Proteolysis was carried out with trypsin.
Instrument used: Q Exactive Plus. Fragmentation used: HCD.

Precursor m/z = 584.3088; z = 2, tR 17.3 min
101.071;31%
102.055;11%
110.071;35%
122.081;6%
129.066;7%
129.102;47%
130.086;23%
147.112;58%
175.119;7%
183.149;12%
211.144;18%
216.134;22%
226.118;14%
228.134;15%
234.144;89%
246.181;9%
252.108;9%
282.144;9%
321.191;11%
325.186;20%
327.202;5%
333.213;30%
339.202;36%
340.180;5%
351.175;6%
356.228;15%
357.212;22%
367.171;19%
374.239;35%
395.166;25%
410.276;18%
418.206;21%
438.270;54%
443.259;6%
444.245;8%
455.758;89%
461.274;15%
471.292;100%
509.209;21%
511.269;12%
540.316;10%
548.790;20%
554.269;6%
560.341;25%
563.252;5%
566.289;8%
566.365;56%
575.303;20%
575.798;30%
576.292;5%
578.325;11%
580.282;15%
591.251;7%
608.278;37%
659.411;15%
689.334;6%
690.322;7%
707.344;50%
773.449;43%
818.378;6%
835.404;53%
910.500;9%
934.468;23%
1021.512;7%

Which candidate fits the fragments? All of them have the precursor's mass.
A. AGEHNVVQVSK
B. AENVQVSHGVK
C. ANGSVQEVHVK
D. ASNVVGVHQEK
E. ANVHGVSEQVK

A
Matched b and y ions stand at 19 for A, 4 for B, 4 for C, 3 for D and 5 for E.

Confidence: very strong
Annotation: 101.071 (a2) | 102.055 (imm E) | 110.071 (imm H) | 129.066 (b2) | 129.102 (y1-H2O) | 130.086 (y1-NH3) | 147.112 (y1) | 216.134 (y2-H2O) | 228.134 (int(VQ)) | 234.144 (y2) | 252.108 (int(HN)) | 327.202 (int(VVQ)) | 333.213 (y3) | 351.175 (int(HNV)) | 367.171 (a4) | 395.166 (b4) | 418.206 (b8^2+) | 443.259 (y4-H2O) | 444.245 (y4-NH3) | 455.758 (y8^2+) | 461.274 (y4) | 509.209 (b5) | 511.269 (y9-H2O^2+) | 548.790 (y10^2+) | 560.341 (y5) | 575.303 (p-H2O^2+) | 575.798 (p-NH3^2+) | 580.282 (a6) | 591.251 (b6-NH3) | 608.278 (b6) | 659.411 (y6) | 689.334 (b7-H2O) | 690.322 (b7-NH3) | 707.344 (b7) | 773.449 (y7) | 818.378 (b8-NH3) | 835.404 (b8) | 910.500 (y8) | 934.468 (b9) | 1021.512 (b10)